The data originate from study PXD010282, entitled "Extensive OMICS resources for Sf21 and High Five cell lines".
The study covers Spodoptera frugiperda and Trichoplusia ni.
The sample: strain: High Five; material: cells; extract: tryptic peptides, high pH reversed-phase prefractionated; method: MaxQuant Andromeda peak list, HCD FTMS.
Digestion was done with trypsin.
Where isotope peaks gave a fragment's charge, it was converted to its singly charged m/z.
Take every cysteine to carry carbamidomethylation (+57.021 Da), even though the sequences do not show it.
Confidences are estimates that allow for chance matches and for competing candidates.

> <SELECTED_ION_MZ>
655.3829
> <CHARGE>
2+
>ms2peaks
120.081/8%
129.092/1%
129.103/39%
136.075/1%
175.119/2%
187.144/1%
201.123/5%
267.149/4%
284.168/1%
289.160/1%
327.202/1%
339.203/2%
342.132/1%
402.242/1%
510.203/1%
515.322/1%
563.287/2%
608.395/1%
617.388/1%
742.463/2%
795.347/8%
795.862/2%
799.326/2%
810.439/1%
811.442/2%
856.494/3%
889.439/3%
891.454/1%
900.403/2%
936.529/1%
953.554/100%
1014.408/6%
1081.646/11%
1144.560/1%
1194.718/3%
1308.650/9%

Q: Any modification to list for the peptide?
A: The answer is no.

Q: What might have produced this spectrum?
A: DLKPNNLLINR - very strong

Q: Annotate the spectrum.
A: 953.554 [y8] | 1081.646 [y9] | 201.123 [a2] | 856.494 [y7] | 1194.718 [y10] | 175.119 [y1] | 339.203 [b3-H2O] | 742.463 [y6] | 936.529 [y8-NH3] | 515.322 [y4] | 289.160 [y2] | 402.242 [y3]

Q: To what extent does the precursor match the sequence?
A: Error -0.1 ppm vs. calculated m/z 655.3830.

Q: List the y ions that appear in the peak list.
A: y1, y2, y3, y4, y6, y7, y8, y9 and y10.

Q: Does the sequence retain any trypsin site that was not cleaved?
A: There are none.